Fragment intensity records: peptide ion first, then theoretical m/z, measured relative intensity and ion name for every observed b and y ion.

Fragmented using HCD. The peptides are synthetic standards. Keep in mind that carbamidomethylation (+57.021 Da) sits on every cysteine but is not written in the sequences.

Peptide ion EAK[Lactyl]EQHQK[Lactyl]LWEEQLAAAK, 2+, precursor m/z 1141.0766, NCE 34
	(147.113,9639) (y1+)
	(218.150,7393) (y2+)
	(289.187,8081) (y3+)
	(360.224,10000) (y4+)
	(401.203,4053) (b3+)
	(473.308,5332) (y5+)
	(730.409,3369) (y7+)
	(795.363,4695) (b6+)
	(923.422,5869) (b7+)
	(1045.531,3406) (y9+)
	(1123.538,7778) (b8+)
	(1236.622,7271) (b9+)
	(1486.790,3298) (y12+)
	(1551.744,2595) (b11+)

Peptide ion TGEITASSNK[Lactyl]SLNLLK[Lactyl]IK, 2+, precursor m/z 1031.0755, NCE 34
	(147.113,2198) (y1+)
	(159.076,3660) (b2+)
	(260.197,2317) (y2+)
	(288.119,10000) (b3+)
	(401.203,1299) (b4+)
	(460.313,5225) (y3+)
	(502.251,472) (b5+)
	(573.288,1028) (b6+)
	(573.397,2554) (y4+)
	(660.320,511) (b7+)
	(686.481,1644) (y5+)
	(800.524,2365) (y6+)
	(801.423,397) (b15++)
	(913.608,1086) (y7+)
	(1000.640,3042) (y8+)
	(1200.756,1262) (y9+)
	(1314.799,1143) (y10+)
	(1401.831,1185) (y11+)
	(1488.863,1727) (y12+)
	(1559.900,1257) (y13+)
	(1660.948,1715) (y14+)

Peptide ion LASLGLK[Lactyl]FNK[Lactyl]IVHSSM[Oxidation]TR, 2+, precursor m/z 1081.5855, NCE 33
	(175.119,3916) (y1+)
	(185.128,2349) (b2+)
	(272.160,5640) (b3+)
	(442.266,3110) (b5+)
	(555.350,2593) (b6+)
	(597.266,6533) (y5+)
	(734.325,10000) (y6+)
	(833.393,8306) (y7+)
	(889.467,2617) (y14++)
	(946.477,5122) (y8+)
	(1146.594,3682) (y9+)
	(1260.636,6299) (y10+)
	(1407.705,7603) (y11+)
	(1607.821,5977) (y12+)
	(1777.927,2659) (y14+)

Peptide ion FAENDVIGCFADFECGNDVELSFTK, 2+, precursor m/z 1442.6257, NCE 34
	(147.113,1960) (y1+)
	(219.113,7051) (b2+)
	(248.160,5586) (y2+)
	(348.155,3276) (b3+)
	(395.229,5376) (y3+)
	(462.198,3569) (b4+)
	(482.261,10000) (y4+)
	(577.225,7520) (b5+)
	(595.345,7808) (y5+)
	(676.294,3740) (b6+)
	(724.388,5537) (y6+)
	(789.378,2155) (b7+)
	(823.456,6079) (y7+)
	(938.483,3591) (y8+)
	(1052.526,2023) (y9+)
	(1109.547,5308) (y10+)
	(1269.578,4990) (y11+)
	(1398.621,3013) (y12+)
	(1545.689,3835) (y13+)

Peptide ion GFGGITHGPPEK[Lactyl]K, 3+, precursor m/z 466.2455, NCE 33
	(147.113,3418) (y1+)
	(205.097,3149) (b2+)
	(262.119,474) (b3+)
	(287.166,67) (y4++)
	(319.140,126) (b4+)
	(335.692,541) (y5++)
	(347.229,5991) (y2+)
	(364.203,103) (y6++)
	(432.732,4390) (y7++)
	(476.271,393) (y3+)
	(483.256,1969) (y8++)
	(539.798,374) (y9++)
	(568.309,1163) (y10++)
	(573.324,2942) (y4+)
	(596.820,6426) (y11++)
	(670.377,6948) (y5+)
	(727.398,10000) (y6+)
	(864.457,3625) (y7+)
	(965.505,1636) (y8+)

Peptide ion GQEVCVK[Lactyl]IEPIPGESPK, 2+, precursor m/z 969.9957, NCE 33
	(147.113,814) (y1+)
	(186.087,2247) (b2+)
	(244.166,1815) (y2+)
	(315.130,2251) (b3+)
	(331.198,1331) (y3+)
	(414.198,488) (b4+)
	(517.262,183) (y5+)
	(614.314,10000) (y6+)
	(727.398,271) (y7+)
	(824.451,2786) (y8+)
	(953.494,1138) (y9+)
	(1066.578,1063) (y10+)
	(1266.694,1161) (y11+)
	(1365.762,462) (y12+)

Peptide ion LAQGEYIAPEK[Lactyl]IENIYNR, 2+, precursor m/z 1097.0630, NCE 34
	(175.119,3672) (y1+)
	(185.128,678) (b2+)
	(313.187,306) (b3+)
	(370.208,524) (b4+)
	(452.225,1165) (y3+)
	(499.251,450) (b5+)
	(565.309,546) (y4+)
	(662.314,855) (b6+)
	(679.352,970) (y5+)
	(808.395,1337) (y6+)
	(921.479,919) (y7+)
	(1121.595,1261) (y8+)
	(1272.647,987) (b11+)
	(1347.690,10000) (y10+)
	(1418.727,8022) (y11+)
	(1531.812,1709) (y12+)
	(1694.875,1442) (y13+)
	(1880.939,773) (y15+)

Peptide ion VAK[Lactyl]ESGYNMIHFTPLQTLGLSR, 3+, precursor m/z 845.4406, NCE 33
	(171.113,2097) (b2+)
	(175.119,3149) (y1+)
	(262.151,790) (y2+)
	(371.229,6084) (b3+)
	(432.257,1257) (y4+)
	(492.795,622) (y9++)
	(500.271,301) (b4+)
	(545.341,531) (y5+)
	(646.388,2156) (y6+)
	(685.383,2893) (y12++)
	(774.447,1050) (y7+)
	(864.467,524) (y15++)
	(887.531,481) (y8+)
	(974.509,1678) (y17++)
	(984.584,10000) (y9+)
	(1018.025,3154) (y18++)
	(1052.472,652) (b9+)
	(1082.546,2440) (y19++)
	(1085.631,6113) (y10+)
	(1182.604,1189) (y20++)
	(1218.123,680) (y21++)
	(1232.700,7109) (y11+)
	(1369.759,7969) (y12+)
	(1482.843,1344) (y13+)

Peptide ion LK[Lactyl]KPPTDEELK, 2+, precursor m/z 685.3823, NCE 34
	(147.113,751) (y1+)
	(260.197,580) (y2+)
	(314.207,3398) (b2+)
	(389.239,159) (y3+)
	(416.208,90) (y7++)
	(426.745,119) (b7++)
	(442.302,175) (b3+)
	(464.735,682) (y8++)
	(518.282,404) (y4+)
	(528.782,441) (y9++)
	(539.355,125) (b4+)
	(628.840,125) (y10++)
	(633.309,192) (y5+)
	(734.357,208) (y6+)
	(831.409,1339) (y7+)
	(928.462,10000) (y8+)
	(1056.557,2114) (y9+)
	(1110.568,111) (b9+)
	(1223.652,91) (b10+)

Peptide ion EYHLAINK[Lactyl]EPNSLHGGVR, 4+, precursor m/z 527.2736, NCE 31
	(175.119,1624) (y1+)
	(263.148,679) (y5++)
	(274.187,167) (y2+)
	(293.113,37) (b2+)
	(307.650,117) (b5++)
	(312.839,822) (y9+++)
	(319.690,129) (y6++)
	(363.206,673) (y7++)
	(388.230,2629) (y4+)
	(420.228,945) (y8++)
	(421.214,302) (b7++)
	(422.558,139) (y11+++)
	(430.172,975) (b3+)
	(461.230,432) (b11+++)
	(468.754,10000) (y9++)
	(498.267,506) (y13+++)
	(521.272,656) (b8++)
	(525.289,4436) (y5+)
	(527.935,91) (b13+++)
	(533.275,261) (y10++)
	(543.256,1037) (b4+)
	(614.293,3035) (b5+)
	(633.333,625) (y11++)
	(638.373,997) (y6+)
	(690.355,459) (y12++)
	(725.405,1583) (y7+)
	(727.377,1283) (b6+)
	(746.897,50) (y13++)
	(838.958,21) (y15++)
	(839.448,964) (y8+)
	(841.420,1375) (b7+)
	(936.501,970) (y9+)
	(1041.536,471) (b8+)
	(1065.544,18) (y10+)
	(1170.579,83) (b9+)

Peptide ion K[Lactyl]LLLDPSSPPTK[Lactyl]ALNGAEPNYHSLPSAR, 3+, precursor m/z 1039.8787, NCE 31
	(175.119,2771) (y1+)
	(246.156,242) (y2+)
	(272.166,1093) (y5++)
	(314.207,8066) (b2+)
	(427.292,10000) (b3+)
	(430.241,4209) (y4+)
	(465.743,18) (y8++)
	(540.376,2189) (b4+)
	(543.325,1157) (y5+)
	(571.291,1586) (y10++)
	(630.357,1433) (y6+)
	(635.812,151) (y11++)
	(655.403,3779) (b5+)
	(671.331,467) (y12++)
	(699.842,148) (y13++)
	(752.455,33) (b6+)
	(756.863,438) (y14++)
	(767.416,1318) (y7+)
	(803.459,72) (b14++)
	(813.405,499) (y15++)
	(839.487,201) (b7+)
	(848.924,51) (y16++)
	(860.480,62) (b15++)
	(924.509,161) (b17++)
	(948.982,107) (y17++)
	(999.506,249) (y18++)
	(1037.557,179) (b19++)
	(1048.032,206) (y19++)
	(1096.558,6958) (y20++)
	(1140.074,1416) (y21++)
	(1141.575,2759) (y10+)
	(1183.590,1272) (y22++)
	(1221.672,230) (b11+)
	(1232.117,8755) (y23++)
	(1270.617,806) (y11+)
	(1289.630,2146) (y24++)
	(1341.655,537) (y12+)
	(1346.172,486) (y25++)
	(1398.676,399) (y13+)
	(1402.714,1008) (y26++)
	(1436.740,49) (b26++)
	(1492.826,197) (b13+)
	(1512.719,618) (y14+)
	(1625.803,682) (y15+)
	(1696.840,495) (y16+)
	(1896.956,105) (y17+)

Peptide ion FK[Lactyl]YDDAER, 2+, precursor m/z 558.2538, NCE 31
	(175.119,1387) (y1+)
	(304.162,103) (y2+)
	(348.192,2261) (b2+)
	(375.199,1339) (y3+)
	(484.720,861) (y7++)
	(490.226,1646) (y4+)
	(511.255,173) (b3+)
	(605.253,2406) (y5+)
	(626.282,6) (b4+)
	(741.309,63) (b5+)
	(768.316,10000) (y6+)
	(968.432,1172) (y7+)

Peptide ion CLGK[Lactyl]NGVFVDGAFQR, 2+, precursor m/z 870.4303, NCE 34
	(175.119,10000) (y1+)
	(303.178,832) (y2+)
	(331.143,2539) (b3+)
	(450.246,656) (y3+)
	(578.305,7393) (y5+)
	(693.331,2297) (y6+)
	(792.400,2571) (y7+)
	(939.468,7036) (y8+)
	(1038.537,1478) (y9+)
	(1095.558,5469) (y10+)
	(1209.601,5513) (y11+)
	(1409.717,1282) (y12+)
	(1466.739,2917) (y13+)

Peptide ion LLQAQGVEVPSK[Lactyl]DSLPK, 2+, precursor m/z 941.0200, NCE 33
	(147.113,407) (y1+)
	(227.175,1274) (b2+)
	(244.166,2438) (y2+)
	(355.234,2922) (b3+)
	(357.250,122) (y3+)
	(426.271,1096) (b4+)
	(444.282,1112) (y4+)
	(554.330,234) (b5+)
	(559.309,716) (y5+)
	(611.351,356) (b6+)
	(710.420,291) (b7+)
	(719.383,111) (b13++)
	(759.425,394) (y6+)
	(819.441,131) (b15++)
	(839.462,317) (b8+)
	(846.457,279) (y7+)
	(938.531,169) (b9+)
	(943.509,10000) (y8+)
	(1042.578,2126) (y9+)
	(1171.620,2896) (y10+)
	(1270.689,841) (y11+)
	(1327.710,3828) (y12+)
	(1437.758,302) (b13+)
	(1455.769,740) (y13+)
	(1526.806,1218) (y14+)
	(1637.875,157) (b15+)